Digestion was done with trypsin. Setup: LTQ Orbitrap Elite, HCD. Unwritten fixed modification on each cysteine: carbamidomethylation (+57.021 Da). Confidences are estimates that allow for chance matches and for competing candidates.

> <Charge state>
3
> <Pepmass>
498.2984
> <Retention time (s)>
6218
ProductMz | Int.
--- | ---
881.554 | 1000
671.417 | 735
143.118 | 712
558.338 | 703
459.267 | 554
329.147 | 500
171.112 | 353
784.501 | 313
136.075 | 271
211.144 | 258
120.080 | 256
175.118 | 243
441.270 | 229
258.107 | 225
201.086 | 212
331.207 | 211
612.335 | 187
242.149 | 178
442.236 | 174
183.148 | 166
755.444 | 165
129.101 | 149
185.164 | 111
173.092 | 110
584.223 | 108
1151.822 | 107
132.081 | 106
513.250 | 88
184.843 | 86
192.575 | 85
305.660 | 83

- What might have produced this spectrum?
  AVAEQIPLLVQGVR, high

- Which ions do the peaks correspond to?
  175.118 y1, 331.207 y3, 459.267 y4, 558.338 y5, 671.417 y6, 784.501 y7, 881.554 y8, 171.112 b2, 242.149 b3, 612.335 b6, 442.236 y4-NH3, 143.118 a2, 173.092 internal AE-CO, 183.148 internal IP-CO, 201.086 internal AE, 211.144 internal IP, 258.107 internal EQ, 329.147 internal AEQ

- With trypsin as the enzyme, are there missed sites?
  No missed cleavages.